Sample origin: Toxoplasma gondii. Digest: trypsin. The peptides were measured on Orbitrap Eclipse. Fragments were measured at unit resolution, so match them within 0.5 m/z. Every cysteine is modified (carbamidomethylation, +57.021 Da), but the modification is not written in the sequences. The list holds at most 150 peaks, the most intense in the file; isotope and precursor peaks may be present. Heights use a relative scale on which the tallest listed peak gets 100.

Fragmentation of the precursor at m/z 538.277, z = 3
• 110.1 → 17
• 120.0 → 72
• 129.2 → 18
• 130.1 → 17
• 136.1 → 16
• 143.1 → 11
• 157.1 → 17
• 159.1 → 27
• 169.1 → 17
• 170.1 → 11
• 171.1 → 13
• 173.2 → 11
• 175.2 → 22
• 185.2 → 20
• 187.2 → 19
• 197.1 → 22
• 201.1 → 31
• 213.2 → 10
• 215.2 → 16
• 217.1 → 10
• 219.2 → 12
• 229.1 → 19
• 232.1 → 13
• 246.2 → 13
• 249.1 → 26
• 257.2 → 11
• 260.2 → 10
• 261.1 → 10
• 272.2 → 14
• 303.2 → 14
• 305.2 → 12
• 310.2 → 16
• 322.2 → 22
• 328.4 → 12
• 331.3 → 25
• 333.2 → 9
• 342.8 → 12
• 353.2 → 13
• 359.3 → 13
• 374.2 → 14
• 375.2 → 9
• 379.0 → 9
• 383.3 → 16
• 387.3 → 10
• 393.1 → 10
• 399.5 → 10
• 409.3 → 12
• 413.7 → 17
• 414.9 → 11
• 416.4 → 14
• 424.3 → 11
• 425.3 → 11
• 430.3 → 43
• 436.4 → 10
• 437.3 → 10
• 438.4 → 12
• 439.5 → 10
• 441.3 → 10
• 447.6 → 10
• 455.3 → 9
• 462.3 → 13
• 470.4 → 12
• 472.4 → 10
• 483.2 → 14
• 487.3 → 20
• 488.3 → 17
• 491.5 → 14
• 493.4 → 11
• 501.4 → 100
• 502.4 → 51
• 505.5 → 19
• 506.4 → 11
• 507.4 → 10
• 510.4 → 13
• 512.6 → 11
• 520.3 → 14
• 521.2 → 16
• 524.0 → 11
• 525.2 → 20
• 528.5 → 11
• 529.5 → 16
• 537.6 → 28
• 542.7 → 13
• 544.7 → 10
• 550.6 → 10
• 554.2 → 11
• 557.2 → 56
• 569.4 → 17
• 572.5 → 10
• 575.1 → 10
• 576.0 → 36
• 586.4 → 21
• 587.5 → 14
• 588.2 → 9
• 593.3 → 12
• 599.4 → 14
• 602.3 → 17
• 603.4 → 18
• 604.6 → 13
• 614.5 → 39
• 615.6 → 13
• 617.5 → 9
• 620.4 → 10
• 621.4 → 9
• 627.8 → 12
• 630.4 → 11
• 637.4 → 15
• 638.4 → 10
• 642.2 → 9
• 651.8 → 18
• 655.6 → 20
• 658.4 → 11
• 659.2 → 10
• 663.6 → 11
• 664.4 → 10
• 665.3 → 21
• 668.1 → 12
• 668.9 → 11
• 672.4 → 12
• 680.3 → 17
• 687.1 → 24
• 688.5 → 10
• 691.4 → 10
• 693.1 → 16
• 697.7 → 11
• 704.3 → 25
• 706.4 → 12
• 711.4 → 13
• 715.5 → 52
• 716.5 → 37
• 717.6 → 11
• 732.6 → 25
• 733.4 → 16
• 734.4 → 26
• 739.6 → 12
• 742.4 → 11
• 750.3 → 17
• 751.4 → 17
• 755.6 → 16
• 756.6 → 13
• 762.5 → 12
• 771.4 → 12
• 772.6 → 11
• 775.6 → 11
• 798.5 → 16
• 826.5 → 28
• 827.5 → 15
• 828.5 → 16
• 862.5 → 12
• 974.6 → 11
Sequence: WYSSNLM[Oxidation]TLAVVGR (99%)
Formula: C72H113N19O21S
Matched intensity: 17%
Cleavages seen: 8 of 13
Source protein: Rhoptry metalloprotease toxolysin TLN1 (TLN1, S8G9G0)
Peak labels:
imm Y: 136.1
y1: 175.2
y2: 232.1
a2: 322.2
y3: 331.3
y4: 430.3
y5: 501.4
b9^2+: 557.2
y6: 614.5
y6 M+1: 615.6
b12^2+: 691.4
y7: 715.5
y8: 862.5